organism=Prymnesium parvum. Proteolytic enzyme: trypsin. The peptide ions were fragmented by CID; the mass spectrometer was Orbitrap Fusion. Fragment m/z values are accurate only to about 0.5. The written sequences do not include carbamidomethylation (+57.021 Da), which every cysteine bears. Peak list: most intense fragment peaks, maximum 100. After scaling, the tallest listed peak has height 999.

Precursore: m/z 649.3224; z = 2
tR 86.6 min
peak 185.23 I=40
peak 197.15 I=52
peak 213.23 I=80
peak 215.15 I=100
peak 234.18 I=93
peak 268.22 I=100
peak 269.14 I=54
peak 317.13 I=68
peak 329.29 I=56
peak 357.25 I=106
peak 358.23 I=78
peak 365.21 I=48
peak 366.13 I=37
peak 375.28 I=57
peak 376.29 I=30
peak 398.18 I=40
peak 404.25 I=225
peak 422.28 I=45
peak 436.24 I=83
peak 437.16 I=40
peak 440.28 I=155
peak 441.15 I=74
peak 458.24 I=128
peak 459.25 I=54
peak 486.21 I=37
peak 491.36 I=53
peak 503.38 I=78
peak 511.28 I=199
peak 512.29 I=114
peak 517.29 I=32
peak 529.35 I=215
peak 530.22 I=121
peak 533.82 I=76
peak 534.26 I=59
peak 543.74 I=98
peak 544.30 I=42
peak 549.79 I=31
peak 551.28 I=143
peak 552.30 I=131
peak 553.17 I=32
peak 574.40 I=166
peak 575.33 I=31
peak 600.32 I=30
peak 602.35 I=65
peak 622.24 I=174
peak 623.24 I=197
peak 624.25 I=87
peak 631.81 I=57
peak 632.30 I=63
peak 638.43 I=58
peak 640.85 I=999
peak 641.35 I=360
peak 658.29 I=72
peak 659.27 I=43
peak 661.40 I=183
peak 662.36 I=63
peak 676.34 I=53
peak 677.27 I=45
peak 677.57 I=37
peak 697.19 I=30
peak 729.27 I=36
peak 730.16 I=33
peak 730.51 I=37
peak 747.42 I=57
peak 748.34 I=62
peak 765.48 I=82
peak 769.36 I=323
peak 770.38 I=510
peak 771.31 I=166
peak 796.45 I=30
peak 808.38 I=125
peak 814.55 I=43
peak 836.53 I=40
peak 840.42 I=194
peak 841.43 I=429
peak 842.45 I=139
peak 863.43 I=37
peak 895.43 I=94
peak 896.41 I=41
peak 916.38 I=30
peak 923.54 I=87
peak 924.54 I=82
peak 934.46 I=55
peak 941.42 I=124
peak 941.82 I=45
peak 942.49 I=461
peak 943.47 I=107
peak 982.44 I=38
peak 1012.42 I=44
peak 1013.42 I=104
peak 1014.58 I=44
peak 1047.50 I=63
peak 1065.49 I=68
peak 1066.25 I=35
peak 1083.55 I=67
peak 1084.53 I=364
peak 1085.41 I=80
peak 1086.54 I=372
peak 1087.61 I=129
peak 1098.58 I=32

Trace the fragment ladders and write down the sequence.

At charge 2+, a precursor m/z of 649.3224 gives a neutral mass of 1296.630 Da.

Starting from water plus a proton (19.018), the y series reads from the C-terminus:
y2 234.18: +215.16 = maybe K/Q + S, or N + T; order not shown
y3 365.21: +131.03 = M
y4 436.24: +71.03 = A
y5 551.28: +115.04 = D
y6 622.24: +70.96 = A
y7 769.36: +147.12 = F
y8 840.42: +71.06 = A
y9 941.42: +101.00 = T
y10 1012.42: +71.00 = A
y11 1083.55: +71.13 = A
Step from the last y ion to MH+: 214.09 = maybe D + V, or L/I + T; order not shown

b ions in order from the N-terminus, measured from a proton (1.007):
b2 215.15: +214.14 = maybe D + V, or L/I + T; order not shown
b4 357.25: +142.10 = possibly A + A
b5 458.24: +100.99 = T
b6 529.35: +71.11 = A
b7 676.34: +146.99 = F
b8 747.42: +71.08 = A

These steps get as far as [214.14]AATAFADAM[215.16], leaving the gaps open.

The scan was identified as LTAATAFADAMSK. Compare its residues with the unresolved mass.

The gap of 214.14 is LT, calculated 214.132.
The gap of 215.16 is SK, calculated 215.127.
Whole peptide: calculated 1296.638 Da, measured 1296.630.

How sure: 0.99
Matched peaks: y2 at 234.18 | y3 at 365.21 | y4 at 436.24 | y5 at 551.28 | y6 at 622.24 | y7 at 769.36 | y8 at 840.42 | y9 at 941.42 | y10 at 1012.42 | y11 at 1083.55 | b2 at 215.15 | b4 at 357.25 | b5 at 458.24 | b6 at 529.35 | b7 at 676.34 | b8 at 747.42 | y5-NH3 at 534.26 | y11-H2O at 1065.49 | b2-H2O at 197.15 | b3-H2O at 268.22 | b5-H2O at 440.28 | b6-H2O at 511.28 | b7-H2O at 658.29 | a4 at 329.29 | b5 isotope at 459.25